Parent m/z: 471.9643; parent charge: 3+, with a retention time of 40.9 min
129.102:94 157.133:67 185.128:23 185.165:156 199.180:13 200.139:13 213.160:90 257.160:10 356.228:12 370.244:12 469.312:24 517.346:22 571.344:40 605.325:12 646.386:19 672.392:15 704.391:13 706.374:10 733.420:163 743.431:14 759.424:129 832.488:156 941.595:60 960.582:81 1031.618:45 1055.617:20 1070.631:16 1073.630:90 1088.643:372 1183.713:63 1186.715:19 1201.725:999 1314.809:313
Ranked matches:
* VLLGAKVSETIRK	0.99
Chemical formula: C63H116N18O18 | Calculated monoisotopic mass: 1412.8715 Da | Mass error: -0.3 ppm | Cleavages seen: 9 of 12 | Source protein: Sodium-dependent phosphate transporter 1 (SLC20A1, Q8WUM9) | Observed mass: 1412.871 Da
Labelled peaks: 1201.725 (y11), 1088.643 (y10), 1314.809 (y12), 733.420 (y6), 185.165 (a2), 832.488 (y7), 129.102 (y1-H2O), 213.160 (b2), 960.582 (y8), 1183.713 (y11-H2O), 1031.618 (y9), 517.346 (y4), 646.386 (y5), 1070.631 (y10-H2O), 200.139 (y3-NH3^2), 370.244 (internal LGAK), 356.228 (internal GAKV), 257.160 (internal GAK)

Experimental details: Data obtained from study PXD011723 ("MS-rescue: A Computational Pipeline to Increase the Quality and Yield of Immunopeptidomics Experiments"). Sample organism: Homo sapiens. Take into account that no protease digestion was applied to these peptides. Acquisition instrument: Orbitrap Fusion Lumos.